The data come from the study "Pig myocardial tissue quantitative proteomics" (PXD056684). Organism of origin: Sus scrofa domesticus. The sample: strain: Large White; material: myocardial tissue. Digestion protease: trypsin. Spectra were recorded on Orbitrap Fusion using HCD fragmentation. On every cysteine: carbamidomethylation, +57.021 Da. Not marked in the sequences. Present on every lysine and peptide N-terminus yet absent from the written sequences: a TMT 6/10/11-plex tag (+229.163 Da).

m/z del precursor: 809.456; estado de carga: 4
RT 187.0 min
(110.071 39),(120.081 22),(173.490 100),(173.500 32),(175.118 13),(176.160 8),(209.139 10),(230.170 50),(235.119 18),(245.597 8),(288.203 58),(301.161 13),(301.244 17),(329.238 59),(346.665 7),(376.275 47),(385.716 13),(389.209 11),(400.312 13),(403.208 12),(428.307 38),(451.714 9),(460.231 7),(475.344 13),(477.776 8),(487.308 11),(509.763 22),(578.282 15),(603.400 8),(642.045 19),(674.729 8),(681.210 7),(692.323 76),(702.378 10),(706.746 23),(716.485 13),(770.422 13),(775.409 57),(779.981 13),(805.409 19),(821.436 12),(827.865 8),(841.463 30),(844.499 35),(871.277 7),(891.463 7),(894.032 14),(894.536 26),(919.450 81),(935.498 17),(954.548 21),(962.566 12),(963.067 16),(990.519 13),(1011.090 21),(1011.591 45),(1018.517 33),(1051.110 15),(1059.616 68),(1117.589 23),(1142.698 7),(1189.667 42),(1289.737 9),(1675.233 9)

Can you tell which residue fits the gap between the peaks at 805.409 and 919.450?
It works out to 114.041, which fits asparagine (N) (residue mass 114.043).

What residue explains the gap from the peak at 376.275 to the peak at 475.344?
That is a gap of 99.069, so it matches valine (V) (residue mass 99.068).

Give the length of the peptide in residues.
It contains 24 residues.

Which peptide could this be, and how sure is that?
TSCNLNVVPPHVEFLRPLTDLQVK, near certain

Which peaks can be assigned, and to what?
y(1) 376.275, y(2) 475.344, y(3) 603.400, y(4) 716.485, y(8) 1142.698, y(11)²⁺ 779.981, y(12)²⁺ 844.499, y(13)²⁺ 894.032, y(14)²⁺ 962.566, y(14)³⁺ 642.045, y(15)²⁺ 1011.090, y(16)²⁺ 1059.616, y(16)³⁺ 706.746, b(3) 578.282, b(4) 692.323, b(5) 805.409, b(6) 919.450, b(7) 1018.517, b(8) 1117.589, y(16)-NH3²⁺ 1051.110, a(7) 990.519, internal-PH 235.119, Imm-H 110.071, Imm-F 120.081, intact tag 230.170, y(13)²⁺ isotope 894.536, y(14)²⁺ isotope 963.067, y(15)²⁺ isotope 1011.591
Likely co-fragmented peptide: VTGPEGALFEHSVETPLVRPDPFQDLR (4+, m/z 809.68): y(1) 175.118, y(2) 288.203, b(3) 487.308, b(6) 770.422, y(6) 775.409, b(7) 841.463, b(8) 954.548